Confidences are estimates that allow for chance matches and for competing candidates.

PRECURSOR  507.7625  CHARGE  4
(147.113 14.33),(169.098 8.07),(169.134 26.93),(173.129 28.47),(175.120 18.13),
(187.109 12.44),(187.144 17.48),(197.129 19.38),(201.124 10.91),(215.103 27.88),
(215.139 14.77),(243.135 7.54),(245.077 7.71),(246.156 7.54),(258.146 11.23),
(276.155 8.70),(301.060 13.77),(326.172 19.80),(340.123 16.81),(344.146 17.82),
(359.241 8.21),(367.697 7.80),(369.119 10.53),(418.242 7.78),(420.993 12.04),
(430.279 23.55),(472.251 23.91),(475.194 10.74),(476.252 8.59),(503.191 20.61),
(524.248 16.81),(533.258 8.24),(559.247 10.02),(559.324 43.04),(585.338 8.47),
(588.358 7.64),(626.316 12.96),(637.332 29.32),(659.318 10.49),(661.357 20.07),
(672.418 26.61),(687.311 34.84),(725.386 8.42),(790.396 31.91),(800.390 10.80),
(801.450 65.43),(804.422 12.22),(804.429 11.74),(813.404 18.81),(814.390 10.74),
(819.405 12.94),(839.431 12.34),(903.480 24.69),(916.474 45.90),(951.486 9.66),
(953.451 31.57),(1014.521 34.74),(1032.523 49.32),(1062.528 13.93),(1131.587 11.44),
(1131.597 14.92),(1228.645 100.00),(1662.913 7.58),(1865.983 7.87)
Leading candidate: YSDHIALPVEIEKQEEK - firm
PTMs: none; Formula: C90H142N22O31; Theoretical neutral mass: 2027.0211 Da; Precursor mass error: -0.1 ppm; Share of listed intensity explained: 37%
Peak labels:
m/z 1228.645: y_10
m/z 1032.523: y_8
m/z 687.311: b_6
m/z 1014.521: y_8-H2O
m/z 790.396: y_6
m/z 903.480: y_7
m/z 503.191: b_4
m/z 661.357: y_5
m/z 326.172: int(PVE)
m/z 340.123: int(SDH)
m/z 147.113: y_1
m/z 1131.587: y_9
m/z 258.146: y_2-H2O
m/z 800.390: b_7
m/z 475.194: a_4
m/z 659.318: a_6
m/z 276.155: y_2
m/z 533.258: y_4
m/z 1662.913: y_14

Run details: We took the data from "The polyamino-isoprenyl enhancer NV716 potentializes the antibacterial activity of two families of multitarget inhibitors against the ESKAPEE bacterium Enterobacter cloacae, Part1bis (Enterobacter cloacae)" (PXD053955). The material is from Enterobacter cloacae. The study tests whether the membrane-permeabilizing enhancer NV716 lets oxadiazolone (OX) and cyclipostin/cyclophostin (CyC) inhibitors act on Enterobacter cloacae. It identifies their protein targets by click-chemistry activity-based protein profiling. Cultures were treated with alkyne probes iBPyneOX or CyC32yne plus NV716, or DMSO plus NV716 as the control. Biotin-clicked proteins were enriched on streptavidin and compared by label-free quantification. Conditions of this sample: strain: ATCC 23355; material: cell lysate; extract: streptavidin enrichment of click-labelled proteins. Enzymatic digestion was performed using trypsin. The experiment used Q Exactive Plus as its mass spectrometer. The peak lists were processed by MaxQuant, which moves fragments of known charge to their 1+ m/z.